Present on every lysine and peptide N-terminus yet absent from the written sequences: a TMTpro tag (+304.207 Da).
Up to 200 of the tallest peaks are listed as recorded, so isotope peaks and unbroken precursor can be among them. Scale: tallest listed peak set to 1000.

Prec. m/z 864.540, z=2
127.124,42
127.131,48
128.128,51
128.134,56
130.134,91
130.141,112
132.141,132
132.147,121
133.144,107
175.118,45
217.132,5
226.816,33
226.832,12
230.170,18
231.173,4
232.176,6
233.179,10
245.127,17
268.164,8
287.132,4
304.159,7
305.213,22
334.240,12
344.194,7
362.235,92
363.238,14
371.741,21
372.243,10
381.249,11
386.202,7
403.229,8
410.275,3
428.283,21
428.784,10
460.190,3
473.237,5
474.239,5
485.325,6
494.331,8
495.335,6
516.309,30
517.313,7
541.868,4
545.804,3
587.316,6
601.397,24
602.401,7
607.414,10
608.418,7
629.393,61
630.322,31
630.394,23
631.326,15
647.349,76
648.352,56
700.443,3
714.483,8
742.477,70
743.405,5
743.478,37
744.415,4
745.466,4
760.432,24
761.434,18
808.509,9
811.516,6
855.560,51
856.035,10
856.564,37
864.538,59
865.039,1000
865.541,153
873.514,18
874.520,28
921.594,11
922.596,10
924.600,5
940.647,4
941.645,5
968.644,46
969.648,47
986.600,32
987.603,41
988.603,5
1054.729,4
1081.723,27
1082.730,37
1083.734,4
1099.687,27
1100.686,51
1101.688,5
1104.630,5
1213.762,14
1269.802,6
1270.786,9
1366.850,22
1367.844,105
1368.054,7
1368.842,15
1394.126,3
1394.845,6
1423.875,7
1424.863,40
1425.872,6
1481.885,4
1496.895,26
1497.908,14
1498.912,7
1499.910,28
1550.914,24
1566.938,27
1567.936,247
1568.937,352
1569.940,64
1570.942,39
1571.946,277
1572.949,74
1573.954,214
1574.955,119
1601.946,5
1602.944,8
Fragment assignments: 132.141 [tag reporter]; 132.147 [tag reporter]; 130.141 [tag reporter]; 133.144 [tag reporter]; 362.235 [b1]; 130.134 [tag reporter]; 647.349 [y5]; 742.477 [b5]; 629.393 [b4]; 864.538 [parent^2+]; 648.352 [y5 M+1]; 128.134 [tag reporter]; 855.560 [b6]; 128.128 [tag reporter]; 127.131 [tag reporter]; 969.648 [b7 M+1]; 968.644 [b7]; 175.118 [y1]; 127.124 [tag reporter]; 856.564 [b6 M+1]; 743.478 [b5 M+1]; 986.600 [y8]; 630.322 [y5-17]; 516.309 [b3]; 1081.723 [b8]; 1099.687 [y9]; 760.432 [y6]; 601.397 [a4]; 630.394 [b4 M+1]; 305.213 [whole tag]; 1366.850 [y12]; 873.514 [y7]; 761.434 [y6 M+1]; 631.326 [y5-17 M+1]; 363.238 [b1 M+1]; 334.240 [a1]; 381.249 [int(PGLI)]; 607.414 [int(PGLILL)]; 714.483 [a5]; 403.229 [y3]; 494.331 [int(PGLIL)]; 268.164 [int(PGL)]; 344.194 [int(PFV)]; 304.159 [y2]; 602.401 [a4 M+1]; 517.313 [b3 M+1]; 386.202 [y3-17]; 608.418 [int(PGLILL) M+1]; 495.335 [int(PGLIL) M+1]; 743.405 [y6-17]; 941.645 [a7 M+1]; 473.237 [int(PFVE)]; 940.647 [a7]; 744.415 [y6-17 M+1]; 287.132 [y2-17]
Possible peptides:
- GPGLILLIPFVER [99%]
PTMs: only the fixed ones; Chemical formula: C77[13C]7H139N17[15N]2O19; Share of listed intensity explained: 36%; Cleavages seen: 10 of 12; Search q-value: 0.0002; Protein match: Band 7 protein (Bd2304, Q6MKS9); Protein positions: 41-53

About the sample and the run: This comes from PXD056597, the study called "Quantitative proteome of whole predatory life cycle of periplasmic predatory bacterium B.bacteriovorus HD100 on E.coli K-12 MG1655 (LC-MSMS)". Sample: Bdellovibrio bacteriovorus HD100. The sample: strain: HD100 and K-12 MG1655; material: cell pellet; genotype: wild type; medium: Ca/HEPES buffer. Peptides were produced with trypsin as the protease. Acquisition instrument: Orbitrap Fusion Lumos.